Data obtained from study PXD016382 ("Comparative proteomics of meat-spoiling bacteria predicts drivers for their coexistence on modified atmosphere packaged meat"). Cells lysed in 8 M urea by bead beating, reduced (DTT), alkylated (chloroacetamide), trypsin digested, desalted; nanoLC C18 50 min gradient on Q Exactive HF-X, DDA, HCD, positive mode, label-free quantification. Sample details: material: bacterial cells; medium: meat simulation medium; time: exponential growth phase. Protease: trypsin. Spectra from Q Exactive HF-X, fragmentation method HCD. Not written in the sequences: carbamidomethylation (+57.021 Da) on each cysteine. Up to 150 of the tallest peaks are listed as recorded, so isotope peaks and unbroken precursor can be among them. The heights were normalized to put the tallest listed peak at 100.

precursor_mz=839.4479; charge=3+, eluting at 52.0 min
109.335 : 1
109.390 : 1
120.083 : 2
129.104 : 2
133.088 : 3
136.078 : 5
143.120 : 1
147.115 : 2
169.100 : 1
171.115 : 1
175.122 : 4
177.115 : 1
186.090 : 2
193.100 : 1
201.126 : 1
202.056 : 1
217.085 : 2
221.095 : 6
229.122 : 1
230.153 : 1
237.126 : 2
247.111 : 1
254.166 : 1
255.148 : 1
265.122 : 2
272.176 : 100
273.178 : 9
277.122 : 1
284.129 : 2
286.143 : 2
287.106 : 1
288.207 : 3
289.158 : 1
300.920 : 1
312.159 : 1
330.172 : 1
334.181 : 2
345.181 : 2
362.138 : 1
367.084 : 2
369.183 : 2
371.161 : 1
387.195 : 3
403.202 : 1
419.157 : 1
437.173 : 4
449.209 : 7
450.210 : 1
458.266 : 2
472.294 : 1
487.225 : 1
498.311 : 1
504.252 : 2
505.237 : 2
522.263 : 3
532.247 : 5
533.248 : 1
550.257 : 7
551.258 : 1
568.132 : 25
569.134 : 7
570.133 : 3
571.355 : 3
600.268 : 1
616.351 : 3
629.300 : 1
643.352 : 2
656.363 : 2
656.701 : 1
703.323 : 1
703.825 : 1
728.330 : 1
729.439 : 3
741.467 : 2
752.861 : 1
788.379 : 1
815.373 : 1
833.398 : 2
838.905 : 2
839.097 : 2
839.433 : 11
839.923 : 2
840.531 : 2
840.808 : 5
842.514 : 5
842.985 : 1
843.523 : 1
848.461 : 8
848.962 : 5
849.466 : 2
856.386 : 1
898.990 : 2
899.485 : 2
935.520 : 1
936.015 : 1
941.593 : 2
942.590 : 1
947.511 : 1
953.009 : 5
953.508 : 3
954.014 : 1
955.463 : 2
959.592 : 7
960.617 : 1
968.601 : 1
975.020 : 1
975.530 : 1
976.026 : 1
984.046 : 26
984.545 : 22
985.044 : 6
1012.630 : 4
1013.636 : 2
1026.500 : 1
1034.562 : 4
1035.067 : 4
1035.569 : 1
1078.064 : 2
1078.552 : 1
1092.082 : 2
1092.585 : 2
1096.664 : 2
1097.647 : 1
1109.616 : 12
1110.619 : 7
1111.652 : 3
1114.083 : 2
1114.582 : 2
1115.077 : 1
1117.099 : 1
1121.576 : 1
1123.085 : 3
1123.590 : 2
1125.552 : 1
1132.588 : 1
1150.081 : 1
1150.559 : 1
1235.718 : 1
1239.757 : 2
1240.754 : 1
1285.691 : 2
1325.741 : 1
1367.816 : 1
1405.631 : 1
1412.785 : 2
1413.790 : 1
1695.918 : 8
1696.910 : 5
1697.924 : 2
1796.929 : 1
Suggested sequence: YGLDTPGESTQGAGAVAVLITKDPR [secure, 99%]
Modifications: none; Precursor mass error: +11.9 ppm; Observed mass: 2515.322 Da
Annotated peaks: y1 175.122, y2 272.176, y5 616.351, y6 729.439, y7 842.514, y8 941.593, y9 1012.630, y12 1239.757, y14 1367.816, y19²⁺ 935.520, y20²⁺ 984.046, y21²⁺ 1034.562, y22²⁺ 1092.082, b2 221.095, b3 334.181, b4 449.209, b5 550.257, b15 1405.631, b23²⁺ 1123.085, y2-H2O 254.166, y2-NH3 255.148, y9-NH3²⁺ 498.311, b5-H2O 532.247, b6-H2O 629.300, b8-H2O 815.373, b23-H2O²⁺ 1114.083, a2 193.100, a5 522.263, int. GL-CO 143.120, int. GL 171.115, int. QG 186.090, int. LD-CO 201.126, int. DT 217.085, int. LD 229.122, int. TK 230.153, int. PGE 284.129, int. GLD 286.143, int. LDT-H2O 312.159, int. LDT 330.172, int. TKD 345.181, int. DTPG 371.161, int. GLDT 387.195, int. ITKD 458.266, int. PGESTQ 600.268, imm Y 136.078, y2 iso1 273.178, b4 iso1 450.210, b5-H2O iso1 533.248, b5 iso1 551.258, y7 iso1 843.523, y19²⁺ iso1 936.015, y8 iso1 942.590, y20²⁺ iso1 984.545, y20²⁺ iso2 985.044, y9 iso1 1013.636, y21²⁺ iso1 1035.067, y21²⁺ iso2 1035.569, y22²⁺ iso1 1092.585, b23-H2O²⁺ iso1 1114.582, b23-H2O²⁺ iso2 1115.077, b23²⁺ iso1 1123.590, y12 iso1 1240.754